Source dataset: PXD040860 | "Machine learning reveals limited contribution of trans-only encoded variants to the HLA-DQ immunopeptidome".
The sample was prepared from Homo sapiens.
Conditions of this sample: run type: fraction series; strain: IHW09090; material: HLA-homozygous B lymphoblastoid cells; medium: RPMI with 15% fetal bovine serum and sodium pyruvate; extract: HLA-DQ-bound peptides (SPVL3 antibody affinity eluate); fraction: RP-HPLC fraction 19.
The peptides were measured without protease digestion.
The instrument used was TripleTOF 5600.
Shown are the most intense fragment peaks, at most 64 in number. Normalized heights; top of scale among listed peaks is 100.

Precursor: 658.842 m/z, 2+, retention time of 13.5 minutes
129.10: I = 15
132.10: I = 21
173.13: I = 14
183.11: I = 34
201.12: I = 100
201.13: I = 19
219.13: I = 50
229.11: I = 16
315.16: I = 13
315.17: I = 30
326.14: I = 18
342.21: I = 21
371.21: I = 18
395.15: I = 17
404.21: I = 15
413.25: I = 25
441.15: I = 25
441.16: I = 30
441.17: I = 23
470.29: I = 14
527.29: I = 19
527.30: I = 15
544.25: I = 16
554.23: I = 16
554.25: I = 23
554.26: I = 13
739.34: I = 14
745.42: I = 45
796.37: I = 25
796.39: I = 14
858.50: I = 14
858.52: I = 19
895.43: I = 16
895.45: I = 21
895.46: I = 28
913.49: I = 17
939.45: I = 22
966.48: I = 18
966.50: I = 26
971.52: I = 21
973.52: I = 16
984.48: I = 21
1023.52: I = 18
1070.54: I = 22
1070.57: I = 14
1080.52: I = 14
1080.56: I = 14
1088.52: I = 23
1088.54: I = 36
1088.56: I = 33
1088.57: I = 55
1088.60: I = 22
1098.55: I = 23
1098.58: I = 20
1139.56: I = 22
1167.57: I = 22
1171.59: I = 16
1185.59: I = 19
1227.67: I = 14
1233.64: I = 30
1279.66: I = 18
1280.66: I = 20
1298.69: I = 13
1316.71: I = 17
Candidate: EVDDLKGGVAGGSI
P(correct): 90%
Competing matches: nothing close
Theoretical neutral mass: 1315.6620 Da | Intensity explained: 36% | Order taken from the database: E1-V2, K6-V9
Fragment ions: 219.13: y2 | 745.42: y9 | 1088.56: y12 | 441.16: b4-18 | 315.17: y4-18 | 1098.55: b12 | 554.25: b5-18 | 1167.57: b13-18 | 1070.54: y12-18 | 132.10: y1 | 984.48: b10 | 895.45: b9-18 | 342.21: int. KGGV | 1185.59: b13 | 1023.52: b11-18 | 966.48: b10-18 | 326.14: b3-18 | 973.52: y11 | 229.11: b2 | 404.21: y5 | 858.50: y10 | 796.39: b8-18 | 1080.52: b12-18